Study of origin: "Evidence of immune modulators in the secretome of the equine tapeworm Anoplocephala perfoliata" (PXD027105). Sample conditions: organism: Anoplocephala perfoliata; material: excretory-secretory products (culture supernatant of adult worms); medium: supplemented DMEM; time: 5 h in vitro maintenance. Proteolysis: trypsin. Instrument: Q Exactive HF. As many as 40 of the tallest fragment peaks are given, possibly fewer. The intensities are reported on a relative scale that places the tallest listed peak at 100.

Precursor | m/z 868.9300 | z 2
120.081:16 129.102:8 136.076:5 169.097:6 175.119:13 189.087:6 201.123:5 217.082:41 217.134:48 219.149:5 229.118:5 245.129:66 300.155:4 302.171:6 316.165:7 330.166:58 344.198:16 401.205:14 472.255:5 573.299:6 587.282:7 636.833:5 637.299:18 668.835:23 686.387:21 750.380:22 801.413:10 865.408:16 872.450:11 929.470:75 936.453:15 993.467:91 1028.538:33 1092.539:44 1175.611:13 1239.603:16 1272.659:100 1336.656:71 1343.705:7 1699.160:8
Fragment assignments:
- 120.081: Imm-F
- 169.097: internal AP
- 175.119: y1
- 189.087: a2
- 201.123: internal LS
- 217.082: b2
- 217.134: internal PF-CO
- 229.118: internal DL
- 245.129: internal PF
- 300.155: internal DLA
- 302.171: a3
- 316.165: internal APF
- 330.166: b3
- 344.198: internal PFV
- 401.205: b4
- 472.255: internal PFVGA
- 573.299: y5-CH4SO
- 587.282: internal PFVGAD
- 636.833: y12-CH4SO++
- 637.299: y5
- 668.835: y12++
- 686.387: y6-CH4SO
- 750.380: y6
- 801.413: b8
- 865.408: y7
- 872.450: b9
- 929.470: y9-CH4SO
- 936.453: y8
- 993.467: y9
- 1028.538: y10-CH4SO
- 1092.539: y10
- 1175.611: y11-CH4SO
- 1239.603: y11
- 1272.659: y12-CH4SO
- 1336.656: y12
- 1343.705: y13-CH4SO
Assignment: TDLAPFVGADLSVM[+15.9949]ER, probability 0.99
Modified residues: oxidation on M14; Elemental formula: C75H121N19O26S; Share of listed intensity explained: 97%; Measured neutral mass: 1735.845 Da; Order not fixed by the main ion series: T1-D2, S12-E15